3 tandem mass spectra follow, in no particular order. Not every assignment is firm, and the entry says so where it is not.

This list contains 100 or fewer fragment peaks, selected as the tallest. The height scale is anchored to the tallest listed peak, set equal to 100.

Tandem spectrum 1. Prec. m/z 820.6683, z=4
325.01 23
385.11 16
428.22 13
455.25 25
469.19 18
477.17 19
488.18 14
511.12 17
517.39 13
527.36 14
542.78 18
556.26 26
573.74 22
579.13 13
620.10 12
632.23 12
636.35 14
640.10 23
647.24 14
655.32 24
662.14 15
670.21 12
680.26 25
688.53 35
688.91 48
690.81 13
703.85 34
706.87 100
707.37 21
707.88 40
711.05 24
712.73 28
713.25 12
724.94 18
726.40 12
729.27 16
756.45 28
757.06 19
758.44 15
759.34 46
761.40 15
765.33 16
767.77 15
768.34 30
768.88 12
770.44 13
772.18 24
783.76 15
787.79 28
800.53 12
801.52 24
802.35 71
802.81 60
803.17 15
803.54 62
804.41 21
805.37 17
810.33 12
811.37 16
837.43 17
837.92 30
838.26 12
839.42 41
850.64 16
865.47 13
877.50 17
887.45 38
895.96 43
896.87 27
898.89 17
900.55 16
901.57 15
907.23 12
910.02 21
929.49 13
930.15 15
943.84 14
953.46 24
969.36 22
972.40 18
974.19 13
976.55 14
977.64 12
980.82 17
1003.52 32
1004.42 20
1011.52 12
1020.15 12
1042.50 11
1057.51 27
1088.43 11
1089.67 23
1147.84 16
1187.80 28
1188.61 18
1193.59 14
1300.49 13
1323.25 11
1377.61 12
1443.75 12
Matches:
* KIYQNIQDGSLDLNAAESGVQHKPSAPQGGR via the M+1 peak (0.60)
* KIYQNIQDGSLDLNAAESGVQHKPSAPQ[+0.9840]GGR (0.10)
Precursor neutral mass: 3278.644 Da (M+1 peak)
Annotated peaks for the leading candidate:
m/z 802.35: b14²⁺
m/z 895.96: y18²⁺
m/z 839.42: y17²⁺
m/z 688.53: b12²⁺
m/z 703.85: y14²⁺
m/z 1003.52: b8
m/z 655.32: y7-NH3
m/z 1004.42: b8 13C
m/z 647.24: b5
m/z 1042.50: b9-H2O

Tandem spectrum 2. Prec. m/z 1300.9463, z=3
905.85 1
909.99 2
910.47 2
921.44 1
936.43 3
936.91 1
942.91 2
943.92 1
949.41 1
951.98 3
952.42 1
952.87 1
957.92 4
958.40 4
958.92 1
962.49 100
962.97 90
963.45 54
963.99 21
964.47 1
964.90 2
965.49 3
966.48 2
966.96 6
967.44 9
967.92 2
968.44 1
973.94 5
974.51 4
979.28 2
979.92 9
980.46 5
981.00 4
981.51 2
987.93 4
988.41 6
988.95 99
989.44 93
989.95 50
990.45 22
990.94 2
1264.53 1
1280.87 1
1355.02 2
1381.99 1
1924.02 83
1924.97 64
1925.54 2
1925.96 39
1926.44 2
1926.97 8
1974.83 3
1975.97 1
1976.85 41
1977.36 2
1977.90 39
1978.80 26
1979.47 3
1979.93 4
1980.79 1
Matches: unknown
Precursor neutral mass: 3899.817 Da

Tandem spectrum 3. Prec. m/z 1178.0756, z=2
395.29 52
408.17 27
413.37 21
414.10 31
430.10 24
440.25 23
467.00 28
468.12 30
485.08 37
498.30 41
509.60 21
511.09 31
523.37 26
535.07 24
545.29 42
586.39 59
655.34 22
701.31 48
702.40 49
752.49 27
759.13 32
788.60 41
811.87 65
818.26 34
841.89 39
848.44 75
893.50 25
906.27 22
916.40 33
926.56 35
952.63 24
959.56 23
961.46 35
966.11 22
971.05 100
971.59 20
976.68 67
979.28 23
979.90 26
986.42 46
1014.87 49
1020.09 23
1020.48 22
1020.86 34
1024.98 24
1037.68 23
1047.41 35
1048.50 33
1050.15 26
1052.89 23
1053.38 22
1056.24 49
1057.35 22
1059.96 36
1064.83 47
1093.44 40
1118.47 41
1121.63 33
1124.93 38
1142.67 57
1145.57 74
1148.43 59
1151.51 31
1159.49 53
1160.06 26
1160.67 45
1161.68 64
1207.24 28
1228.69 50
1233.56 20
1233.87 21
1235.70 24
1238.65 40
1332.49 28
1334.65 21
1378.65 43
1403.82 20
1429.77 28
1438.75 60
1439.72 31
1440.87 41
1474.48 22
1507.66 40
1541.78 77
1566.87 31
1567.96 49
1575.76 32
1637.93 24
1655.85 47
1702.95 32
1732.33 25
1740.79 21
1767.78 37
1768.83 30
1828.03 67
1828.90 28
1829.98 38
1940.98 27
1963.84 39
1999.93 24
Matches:
* VAMQDATAQMAM[+15.9949]LQ[+0.9840]FISSGLPK (0.45)
* VAMQDATAQMAM[+15.9949]LQFISSGLPK via the M+1 peak (0.40)
* VAMQDATAQ[+0.9840]MAM[+15.9949]LQFISSGLPK (0.05)
Protein: Aconitate hydratase, mitochondrial (Aco2, Q99KI0) | Residues: 96-117 | Precursor neutral mass: 2354.137 Da
Annotated peaks for the leading candidate:
m/z 848.44: y8
m/z 1567.96: y14
m/z 701.31: y7
m/z 1378.65: b13
m/z 545.29: b5
m/z 788.60: b8
m/z 1118.47: b11
m/z 1507.66: b14
m/z 1767.78: b16
m/z 1047.41: b10
m/z 916.40: b9
m/z 1439.72: y13
m/z 414.10: y4
m/z 1768.83: b16 13C
m/z 430.10: b4
m/z 959.56: y9-H2O
m/z 906.27: y17²⁺
m/z 655.34: y12²⁺
m/z 413.37: b4-NH3

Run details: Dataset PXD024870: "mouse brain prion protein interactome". organism=Mus musculus. Transcardiac formaldehyde perfusion crosslinking, bead-beating homogenization, D18 Fab immunoprecipitation, acidic elution, TCEP reduction, 4-vinylpyridine alkylation, trypsin digestion; 4 h nanoLC C18 gradient on Orbitrap Fusion, CID MS2, label-free spectral counting. The peptides result from digestion with trypsin. MS instrument: Orbitrap Fusion ETD | fragmentation: CID. Fragment tolerance: 0.5 m/z.